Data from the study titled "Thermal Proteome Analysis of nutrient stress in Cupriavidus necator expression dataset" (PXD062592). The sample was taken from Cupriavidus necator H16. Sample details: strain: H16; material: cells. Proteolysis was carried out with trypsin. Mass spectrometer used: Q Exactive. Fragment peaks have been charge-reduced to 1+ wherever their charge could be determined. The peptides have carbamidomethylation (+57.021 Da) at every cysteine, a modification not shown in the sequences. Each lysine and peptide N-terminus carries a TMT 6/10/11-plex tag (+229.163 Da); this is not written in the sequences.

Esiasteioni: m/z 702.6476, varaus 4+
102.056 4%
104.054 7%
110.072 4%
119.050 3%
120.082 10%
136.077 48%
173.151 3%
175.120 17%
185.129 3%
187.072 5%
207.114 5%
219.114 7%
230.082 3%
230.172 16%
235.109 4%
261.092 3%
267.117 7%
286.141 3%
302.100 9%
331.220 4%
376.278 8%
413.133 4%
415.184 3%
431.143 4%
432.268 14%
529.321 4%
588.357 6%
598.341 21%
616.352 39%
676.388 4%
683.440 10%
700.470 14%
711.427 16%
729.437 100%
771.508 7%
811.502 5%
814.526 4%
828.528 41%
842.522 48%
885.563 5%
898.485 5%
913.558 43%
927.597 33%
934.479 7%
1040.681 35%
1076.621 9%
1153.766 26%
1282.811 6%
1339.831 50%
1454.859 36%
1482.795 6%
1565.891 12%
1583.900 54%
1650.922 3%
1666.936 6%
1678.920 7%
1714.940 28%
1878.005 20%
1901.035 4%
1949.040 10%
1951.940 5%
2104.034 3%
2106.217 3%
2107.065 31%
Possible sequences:
#1 TTPSIIAYM(ox)EDGEILVGAPAKR via the M+1 peak: probable
Modified residues: oxidation on M9; Intensity explained: 81%; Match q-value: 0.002; From protein: Chaperone protein DnaK (dnaK, Q0K757); Location: 35-56; Observed mass: 2806.561 Da (M+1 peak)
Peak annotations:
102.056 → imm. E
104.054 → imm. M
136.077 → imm. Y
175.120 → y1
185.129 → internal IA
187.072 → internal GE
207.114 → internal AY-CO
230.172 → whole tag
235.109 → internal AY
286.141 → internal TPS
302.100 → internal EDG
331.220 → b1
415.184 → internal DGEI
431.143 → internal EDGE
432.268 → b2
529.321 → b3
588.357 → a4
598.341 → b4-H2O
616.352 → b4
683.440 → y4-NH3
700.470 → y4
711.427 → b5-H2O
729.437 → b5
771.508 → y5
811.502 → y6-NH3
814.526 → a6
828.528 → y6
842.522 → b6
885.563 → a7
913.558 → b7
927.597 → y7
1040.681 → y8
1076.621 → b8
1153.766 → y9
1282.811 → y10
1339.831 → y11
1454.859 → y12
1565.891 → y13-H2O
1583.900 → y13
1666.936 → y14-CH4SO
1901.035 → y16-CH4SO